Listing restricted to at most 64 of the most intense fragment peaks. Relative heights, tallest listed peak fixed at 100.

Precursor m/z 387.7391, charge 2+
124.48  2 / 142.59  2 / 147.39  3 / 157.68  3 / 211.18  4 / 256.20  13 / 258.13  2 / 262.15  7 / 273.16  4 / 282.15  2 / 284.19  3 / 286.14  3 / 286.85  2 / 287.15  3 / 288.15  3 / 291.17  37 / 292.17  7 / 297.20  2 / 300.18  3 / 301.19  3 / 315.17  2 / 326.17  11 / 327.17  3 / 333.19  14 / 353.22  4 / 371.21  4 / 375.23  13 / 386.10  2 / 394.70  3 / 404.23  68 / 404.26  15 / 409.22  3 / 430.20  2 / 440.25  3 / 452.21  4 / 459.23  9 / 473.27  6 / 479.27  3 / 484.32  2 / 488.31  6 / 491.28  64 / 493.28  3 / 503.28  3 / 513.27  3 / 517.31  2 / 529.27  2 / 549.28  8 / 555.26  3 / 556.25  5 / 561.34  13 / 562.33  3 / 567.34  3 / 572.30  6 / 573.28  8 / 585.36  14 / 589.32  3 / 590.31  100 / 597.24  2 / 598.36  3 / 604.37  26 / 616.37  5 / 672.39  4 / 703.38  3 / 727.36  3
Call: (cam)-LLSISGK (75%) or (cam)-LLSLSGK (15%)
The sequence fits with Ile and with Leu.
Observed mass: 773.464 Da
Interpreted peaks (first sequence): 291.17 (y3), 404.26 (y4), 491.28 (y5), 604.37 (y6), 484.32 (b4), 273.16 (y3-H2O), 473.27 (y5-H2O), 353.22 (b3-H2O), 256.20 (a2), 288.15 (SIS internal)

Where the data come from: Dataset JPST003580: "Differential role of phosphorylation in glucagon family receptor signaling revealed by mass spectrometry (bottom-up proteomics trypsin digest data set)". The biological material was derived from Homo sapiens. Experimental condition: strain: FreeStyle 293-F; material: cells; treatment: vehicle (DMSO); time: 10 min. The digestion used trypsin.